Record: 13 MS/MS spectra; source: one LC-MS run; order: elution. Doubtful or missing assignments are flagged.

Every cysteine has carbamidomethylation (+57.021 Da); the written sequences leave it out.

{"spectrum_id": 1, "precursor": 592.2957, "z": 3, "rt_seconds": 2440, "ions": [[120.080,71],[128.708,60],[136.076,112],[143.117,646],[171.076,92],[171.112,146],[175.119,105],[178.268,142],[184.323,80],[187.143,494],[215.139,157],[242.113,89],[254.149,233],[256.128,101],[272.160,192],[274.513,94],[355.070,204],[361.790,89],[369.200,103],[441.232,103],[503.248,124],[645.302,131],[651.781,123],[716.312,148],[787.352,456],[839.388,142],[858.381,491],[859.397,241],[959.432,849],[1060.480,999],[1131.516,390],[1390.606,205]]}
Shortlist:
1. GITITSAATTAAW[Dioxidation]EGHR: good
Backbone bonds with an ion: 11 of 16
Assigned peaks: 143.12: a2, 171.11: b2, 175.12: y1, 187.14: int. IT-CO, 215.14: int. IT, 254.15: b3-H2O, 272.16: b3, 369.20: y3, 645.30: y12 2+, 716.31: y5, 787.35: y6, 858.38: y7, 959.43: y8, 1060.48: y9, 1131.52: y10

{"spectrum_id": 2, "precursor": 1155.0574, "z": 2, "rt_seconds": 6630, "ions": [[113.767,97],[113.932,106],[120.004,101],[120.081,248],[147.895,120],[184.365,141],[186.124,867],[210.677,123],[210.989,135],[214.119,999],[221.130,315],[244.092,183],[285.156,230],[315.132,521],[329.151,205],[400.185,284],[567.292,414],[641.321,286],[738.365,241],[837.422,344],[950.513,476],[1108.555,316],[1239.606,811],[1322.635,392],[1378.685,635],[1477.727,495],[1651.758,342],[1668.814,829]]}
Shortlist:
1. NVADQIGATTHVGNVLSSDTFY: good
Backbone bonds with an ion: 8 of 21
Assigned peaks: 120.08: imm F, 186.12: a2, 214.12: b2, 244.09: int. DQ, 285.16: b3, 315.13: int. ADQ, 329.15: y2, 400.19: b4, 641.32: b6, 1108.56: b11, 1378.69: b14, 1477.73: b15, 1651.76: y16-NH3, 1668.81: y16

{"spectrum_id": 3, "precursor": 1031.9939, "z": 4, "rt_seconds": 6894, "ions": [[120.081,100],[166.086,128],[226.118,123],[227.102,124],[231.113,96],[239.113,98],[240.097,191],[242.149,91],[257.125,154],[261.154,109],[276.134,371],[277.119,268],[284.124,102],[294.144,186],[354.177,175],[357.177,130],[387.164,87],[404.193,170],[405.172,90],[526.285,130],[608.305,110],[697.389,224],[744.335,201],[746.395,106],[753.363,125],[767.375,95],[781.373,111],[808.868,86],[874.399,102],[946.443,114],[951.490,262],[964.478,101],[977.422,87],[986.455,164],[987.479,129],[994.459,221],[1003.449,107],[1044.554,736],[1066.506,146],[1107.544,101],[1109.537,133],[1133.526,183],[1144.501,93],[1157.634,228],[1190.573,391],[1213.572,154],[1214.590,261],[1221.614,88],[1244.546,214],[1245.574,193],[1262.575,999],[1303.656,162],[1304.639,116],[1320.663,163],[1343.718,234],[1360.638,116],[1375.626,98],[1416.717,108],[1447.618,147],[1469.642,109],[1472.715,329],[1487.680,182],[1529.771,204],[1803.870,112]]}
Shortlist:
1. ELKEEHGYFEPQQFENPANPEVHELTTGPELLQQF: good
Backbone bonds with an ion: 8 of 34
Assigned peaks: 120.08: imm F, 166.09: y1, 276.13: y2-H2O, 277.12: y2-NH3, 284.12: int. GPE, 294.14: y2, 354.18: int. PQQ, 357.18: int. TTGP, 404.19: y3-H2O, 405.17: y3-NH3, 608.31: int. PANPEV, 744.34: b12 2+, 986.46: b8, 1003.45: b16 2+, 1133.53: b9, 1244.55: b10-H2O, 1262.58: b10, 1375.63: b23 2+, 1487.68: b12

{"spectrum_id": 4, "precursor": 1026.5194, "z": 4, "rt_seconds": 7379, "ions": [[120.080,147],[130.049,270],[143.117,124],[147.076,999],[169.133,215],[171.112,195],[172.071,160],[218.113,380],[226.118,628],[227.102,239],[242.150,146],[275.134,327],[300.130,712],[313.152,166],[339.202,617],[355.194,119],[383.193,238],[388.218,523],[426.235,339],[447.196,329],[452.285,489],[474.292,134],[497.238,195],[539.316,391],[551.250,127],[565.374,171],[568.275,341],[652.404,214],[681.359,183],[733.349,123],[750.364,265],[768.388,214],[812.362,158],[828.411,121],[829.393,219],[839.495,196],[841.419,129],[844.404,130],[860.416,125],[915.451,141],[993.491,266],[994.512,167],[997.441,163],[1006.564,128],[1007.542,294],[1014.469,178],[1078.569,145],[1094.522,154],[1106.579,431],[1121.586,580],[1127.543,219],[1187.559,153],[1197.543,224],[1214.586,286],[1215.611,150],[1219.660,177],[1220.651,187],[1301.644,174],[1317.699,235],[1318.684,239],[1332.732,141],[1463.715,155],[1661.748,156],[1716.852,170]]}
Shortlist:
1. SGTLTYEAVHQLTEEGIGQTTAVGIGGDPVN[Deamidated]GTNFIDVLK: tentative
2. SGTLTYEAVHQLTEEGIGQTTAVGIGGDPVNGTN[Deamidated]FIDVLK: speculative
Positional isomers that this scan does not fully resolve.
Assigned peaks (top candidate): 120.08: imm F, 218.11: a3, 474.29: y4, 915.45: b17 2+, 994.51: y20 2+, 1006.56: y9, 1121.59: y10, 1187.56: b11, 1220.65: y11, 1317.70: y12, 1716.85: y17

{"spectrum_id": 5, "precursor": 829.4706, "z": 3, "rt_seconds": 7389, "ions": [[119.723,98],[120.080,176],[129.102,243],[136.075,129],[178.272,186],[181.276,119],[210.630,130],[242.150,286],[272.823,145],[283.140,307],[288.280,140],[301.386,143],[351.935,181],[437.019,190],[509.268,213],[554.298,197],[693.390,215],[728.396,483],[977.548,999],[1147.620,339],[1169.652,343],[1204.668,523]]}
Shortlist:
1. VKPGQWLGVFGIGGLGNLALQYAK: tentative
Assigned peaks: 120.08: imm F, 129.10: y1-H2O, 136.08: imm Y, 242.15: int. LQ, 283.14: int. PGQ, 509.27: y4, 693.39: y6, 977.55: y9, 1169.65: b11, 1204.67: y12

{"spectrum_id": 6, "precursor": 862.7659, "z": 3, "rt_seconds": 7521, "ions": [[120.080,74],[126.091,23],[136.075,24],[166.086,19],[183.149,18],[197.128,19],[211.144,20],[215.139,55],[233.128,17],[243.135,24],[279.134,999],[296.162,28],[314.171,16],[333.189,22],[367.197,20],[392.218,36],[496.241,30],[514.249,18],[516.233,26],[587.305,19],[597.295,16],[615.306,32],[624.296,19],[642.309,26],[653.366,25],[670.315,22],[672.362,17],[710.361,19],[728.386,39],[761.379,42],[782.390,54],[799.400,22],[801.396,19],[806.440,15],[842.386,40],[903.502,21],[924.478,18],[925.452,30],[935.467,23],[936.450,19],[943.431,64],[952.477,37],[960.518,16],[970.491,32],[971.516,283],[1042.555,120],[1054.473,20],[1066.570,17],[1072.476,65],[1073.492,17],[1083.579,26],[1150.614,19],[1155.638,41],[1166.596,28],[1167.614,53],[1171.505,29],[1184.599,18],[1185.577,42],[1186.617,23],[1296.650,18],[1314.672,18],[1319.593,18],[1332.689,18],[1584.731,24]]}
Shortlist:
1. VMPGDNVEM[Oxidation]TVELIAPIAIEDGTR: fair
2. VM[Oxidation]PGDNVEMTVELIAPIAIEDGTR: speculative
Positional isomers that this scan does not fully resolve.
Assigned peaks (top candidate): 333.19: y3, 761.38: y7, 971.52: y9, 1042.56: y10, 1155.64: y11, 1171.51: b11-H2O

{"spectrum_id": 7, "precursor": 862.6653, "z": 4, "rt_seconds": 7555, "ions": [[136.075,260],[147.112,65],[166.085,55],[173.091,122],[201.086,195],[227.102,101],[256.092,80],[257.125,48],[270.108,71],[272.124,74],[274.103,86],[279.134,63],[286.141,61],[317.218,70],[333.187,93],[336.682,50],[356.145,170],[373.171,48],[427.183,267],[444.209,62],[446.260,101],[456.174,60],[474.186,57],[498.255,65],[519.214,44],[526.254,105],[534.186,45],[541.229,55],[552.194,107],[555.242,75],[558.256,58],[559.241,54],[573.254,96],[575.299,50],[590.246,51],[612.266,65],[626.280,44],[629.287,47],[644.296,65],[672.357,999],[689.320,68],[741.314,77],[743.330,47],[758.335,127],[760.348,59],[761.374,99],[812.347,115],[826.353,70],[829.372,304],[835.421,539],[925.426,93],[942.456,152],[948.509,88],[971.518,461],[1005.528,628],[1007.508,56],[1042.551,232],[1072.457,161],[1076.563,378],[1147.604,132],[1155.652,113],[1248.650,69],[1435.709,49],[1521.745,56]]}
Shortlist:
1. AEASDVANAIYDGTDAVM[Oxidation]LSGETAAGLYPEEAVK via the M+3 peak: good
Backbone bonds with an ion: 20 of 33
Assigned peaks: 136.08: imm Y, 147.11: y1, 173.09: a2, 201.09: b2, 227.10: int. PE, 256.09: int. ASD-H2O, 257.13: int. ANA, 272.12: b3, 274.10: int. ASD, 286.14: int. DVA, 317.22: y3, 336.68: y6 2+, 356.15: int. PEE, 373.17: int. ASDV, 427.18: int. PEEA, 446.26: y4, 456.17: b5-H2O, 474.19: b5, 526.25: int. PEEAV, 555.24: b6-H2O, 573.25: b6, 575.30: y5, 626.28: b7-H2O, 644.30: b7, 672.36: y6, 741.31: b8-NH3, 758.34: b8, 761.37: y15 2+, 812.35: b9-NH3, 829.37: b9, 835.42: y7, 925.43: b10-NH3, 942.46: b10, 948.51: y8, 1005.53: y9, 1076.56: y10, 1147.60: y11, 1248.65: y12, 1521.75: y15

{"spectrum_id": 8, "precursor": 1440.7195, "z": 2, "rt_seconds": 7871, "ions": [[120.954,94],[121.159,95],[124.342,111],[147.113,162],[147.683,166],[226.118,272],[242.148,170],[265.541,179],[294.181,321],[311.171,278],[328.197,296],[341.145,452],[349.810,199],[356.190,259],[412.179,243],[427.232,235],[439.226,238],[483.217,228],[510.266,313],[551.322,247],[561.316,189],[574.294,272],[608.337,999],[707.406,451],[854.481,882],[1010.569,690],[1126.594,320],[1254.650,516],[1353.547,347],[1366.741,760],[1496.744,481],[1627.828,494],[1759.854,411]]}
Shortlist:
1. AAGGVATPQDAALMMELGADGVFVGSGIFK: good
Backbone bonds with an ion: 10 of 29
Assigned peaks: 147.11: y1, 226.12: int. PQ, 242.15: int. LGA, 294.18: y2, 328.20: a5, 341.15: int. PQD, 356.19: b5, 427.23: b6, 483.22: int. PQDAA, 510.27: b7-H2O, 551.32: y5, 608.34: y6, 707.41: y7, 854.48: y8, 1010.57: y10, 1366.74: y14

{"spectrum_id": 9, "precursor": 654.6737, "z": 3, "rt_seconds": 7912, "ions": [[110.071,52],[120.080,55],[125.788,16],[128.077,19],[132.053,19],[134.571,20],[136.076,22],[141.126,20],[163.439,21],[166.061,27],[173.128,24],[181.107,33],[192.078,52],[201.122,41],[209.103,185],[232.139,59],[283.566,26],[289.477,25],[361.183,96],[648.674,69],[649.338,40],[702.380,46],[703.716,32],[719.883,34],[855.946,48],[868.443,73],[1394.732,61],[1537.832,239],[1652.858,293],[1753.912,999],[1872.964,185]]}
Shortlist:
1. AHTDVFNVLLQILDEGR plus a sodium ion in place of a proton (+21.982 Da), site not determined: tentative
Assigned peaks: 110.07: imm H, 120.08: imm F, 181.11: a2, 209.10: b2, 232.14: y2, 361.18: y3, 648.67: prec-H2O 3+, 719.88: y12 2+, 868.44: y15-H2O 2+, 1537.83: y13, 1652.86: y14, 1753.91: y15, 1872.96: y16-H2O

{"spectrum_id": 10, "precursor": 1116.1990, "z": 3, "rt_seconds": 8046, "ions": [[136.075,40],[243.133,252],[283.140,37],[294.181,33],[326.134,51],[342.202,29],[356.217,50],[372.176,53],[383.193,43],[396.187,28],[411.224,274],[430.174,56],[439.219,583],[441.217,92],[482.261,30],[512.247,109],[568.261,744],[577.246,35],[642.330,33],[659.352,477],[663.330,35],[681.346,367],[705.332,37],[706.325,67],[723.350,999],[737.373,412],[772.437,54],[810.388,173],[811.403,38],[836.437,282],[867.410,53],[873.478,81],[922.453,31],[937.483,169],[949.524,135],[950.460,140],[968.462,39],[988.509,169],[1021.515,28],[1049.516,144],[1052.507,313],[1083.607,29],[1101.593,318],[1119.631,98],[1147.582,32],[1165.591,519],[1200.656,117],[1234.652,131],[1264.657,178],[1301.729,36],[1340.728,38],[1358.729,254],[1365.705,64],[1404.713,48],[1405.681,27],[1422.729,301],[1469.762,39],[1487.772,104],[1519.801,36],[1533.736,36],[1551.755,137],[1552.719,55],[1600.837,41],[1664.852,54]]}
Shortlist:
1. W[Trp->Kynurenin]IDSSEVTDENAAEYLADVDGILVPGGFGFR: speculative
Assigned peaks: 136.08: imm Y, 737.37: y7, 836.44: y8, 949.52: y9, 1119.63: y11, 1234.65: y12, 1519.80: y15

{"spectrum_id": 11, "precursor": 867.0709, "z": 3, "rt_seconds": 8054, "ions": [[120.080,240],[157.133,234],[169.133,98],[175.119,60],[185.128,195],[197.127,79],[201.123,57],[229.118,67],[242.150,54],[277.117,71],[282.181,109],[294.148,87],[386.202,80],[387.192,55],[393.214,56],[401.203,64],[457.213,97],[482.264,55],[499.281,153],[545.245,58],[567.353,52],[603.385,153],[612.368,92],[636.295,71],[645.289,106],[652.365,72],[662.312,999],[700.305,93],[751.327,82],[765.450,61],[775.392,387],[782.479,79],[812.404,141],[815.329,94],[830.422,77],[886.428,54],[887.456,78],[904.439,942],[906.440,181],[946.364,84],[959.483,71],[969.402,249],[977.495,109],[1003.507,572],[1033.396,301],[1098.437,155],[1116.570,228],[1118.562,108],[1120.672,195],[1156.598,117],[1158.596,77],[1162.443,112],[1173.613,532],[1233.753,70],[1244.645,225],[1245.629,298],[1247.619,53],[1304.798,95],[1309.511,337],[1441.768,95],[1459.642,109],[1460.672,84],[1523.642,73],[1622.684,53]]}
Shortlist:
1. ALTDVTTQFVTIFESMDNEYM[Oxidation]K: firm
Backbone bonds with an ion: 13 of 21
Assigned peaks: 120.08: imm F, 157.13: a2, 185.13: b2, 277.12: y2-NH3, 294.15: y2, 393.21: y3-CH4SO, 401.20: b4, 457.21: y3, 482.26: b5-H2O, 636.30: y5-CH4SO, 700.31: y5, 751.33: y6-CH4SO, 812.40: b8-H2O, 815.33: y6, 830.42: b8, 946.36: y7, 959.48: b9-H2O, 969.40: y8-CH4SO, 977.50: b9, 1033.40: y8, 1098.44: y9-CH4SO, 1162.44: y9, 1309.51: y10, 1459.64: y12-CH4SO, 1523.64: y12

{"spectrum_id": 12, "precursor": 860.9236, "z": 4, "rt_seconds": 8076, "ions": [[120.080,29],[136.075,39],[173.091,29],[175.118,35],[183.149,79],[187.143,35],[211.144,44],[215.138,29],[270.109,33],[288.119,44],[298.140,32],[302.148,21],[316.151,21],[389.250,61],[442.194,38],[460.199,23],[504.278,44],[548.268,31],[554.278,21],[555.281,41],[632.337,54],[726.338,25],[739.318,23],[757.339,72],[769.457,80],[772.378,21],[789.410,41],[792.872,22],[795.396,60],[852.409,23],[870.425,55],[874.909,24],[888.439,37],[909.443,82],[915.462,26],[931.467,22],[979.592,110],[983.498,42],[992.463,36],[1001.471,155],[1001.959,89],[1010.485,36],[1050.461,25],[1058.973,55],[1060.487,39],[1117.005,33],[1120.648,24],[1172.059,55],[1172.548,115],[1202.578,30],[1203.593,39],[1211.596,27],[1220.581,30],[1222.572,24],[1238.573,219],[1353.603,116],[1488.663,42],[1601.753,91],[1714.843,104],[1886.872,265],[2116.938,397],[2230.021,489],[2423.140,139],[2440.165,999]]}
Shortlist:
1. ATDATIDSLLPLLDDGDILIDGGNTNYQDTIR + a sodium ion in place of a proton (+21.982 Da) (site open): good
Assigned peaks: 136.08: imm Y, 173.09: b2, 175.12: y1, 183.15: int. LP-CO, 187.14: int. TI-CO, 211.14: int. LP, 215.14: int. TI, 270.11: b3-H2O, 288.12: b3, 298.14: int. IDS-H2O, 316.15: int. IDS, 389.25: y3, 442.19: b5-H2O, 460.20: b5, 504.28: y4, 554.28: int. PLLDD, 555.28: b6-H2O, 632.34: y5, 757.34: b8-H2O, 792.87: y14-NH3 2+, 795.40: y6, 870.43: b9-H2O, 888.44: b9, 909.44: y7, 983.50: b10-H2O, 992.46: y8-H2O, 1001.47: y18 2+, 1010.49: y8, 1050.46: y19-NH3 2+, 1058.97: y19 2+, 1172.06: y21 2+, 1211.60: y22-H2O 2+, 1220.58: y22 2+, 1238.57: y11, 1488.66: y13, 1601.75: y14, 1714.84: y15, 1886.87: y17, 2116.94: y19, 2230.02: y20, 2423.14: y22-NH3, 2440.17: y22

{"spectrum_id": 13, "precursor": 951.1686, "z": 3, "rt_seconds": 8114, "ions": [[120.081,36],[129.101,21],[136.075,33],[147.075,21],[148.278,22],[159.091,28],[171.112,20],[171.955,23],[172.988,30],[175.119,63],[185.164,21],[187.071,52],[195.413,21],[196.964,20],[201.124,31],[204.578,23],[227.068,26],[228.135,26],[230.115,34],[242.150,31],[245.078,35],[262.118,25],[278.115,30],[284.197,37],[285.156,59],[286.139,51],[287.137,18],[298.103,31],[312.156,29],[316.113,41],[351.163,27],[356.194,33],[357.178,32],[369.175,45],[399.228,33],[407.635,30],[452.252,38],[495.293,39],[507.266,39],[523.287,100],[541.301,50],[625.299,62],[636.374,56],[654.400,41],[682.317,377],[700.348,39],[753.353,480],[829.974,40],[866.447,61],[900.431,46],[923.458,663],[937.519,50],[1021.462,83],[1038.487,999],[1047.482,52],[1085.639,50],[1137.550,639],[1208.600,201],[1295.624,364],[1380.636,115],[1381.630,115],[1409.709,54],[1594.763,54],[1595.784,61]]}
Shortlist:
1. LNGLAALVTTFGVGELSAVN[Deamidated]GIAGSYAER: good
Backbone bonds with an ion: 13 of 28
Assigned peaks: 120.08: imm F, 136.08: imm Y, 171.11: int. GL, 175.12: y1, 187.07: int. GE, 201.12: int. VT, 228.14: b2, 242.15: int. GLA, 284.20: int. ALV, 285.16: b3, 286.14: int. VGE, 287.14: y2-NH3, 356.19: int. NGLA, 357.18: int. N[Deamidated]GIA, 399.23: int. VGEL, 452.25: b5-NH3, 523.29: b6-NH3, 625.30: y5, 636.37: b7-NH3, 682.32: y6, 753.35: y7, 866.45: y8, 923.46: y9, 937.52: b10-NH3, 1021.46: y10-NH3, 1038.49: y10, 1137.55: y11, 1208.60: y12, 1295.62: y13, 1594.76: y16

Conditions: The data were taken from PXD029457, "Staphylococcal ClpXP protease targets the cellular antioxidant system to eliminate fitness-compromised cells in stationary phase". Biological source: Staphylococcus aureus. The peptides result from digestion with trypsin. For these measurements the instrument was Orbitrap Fusion Lumos.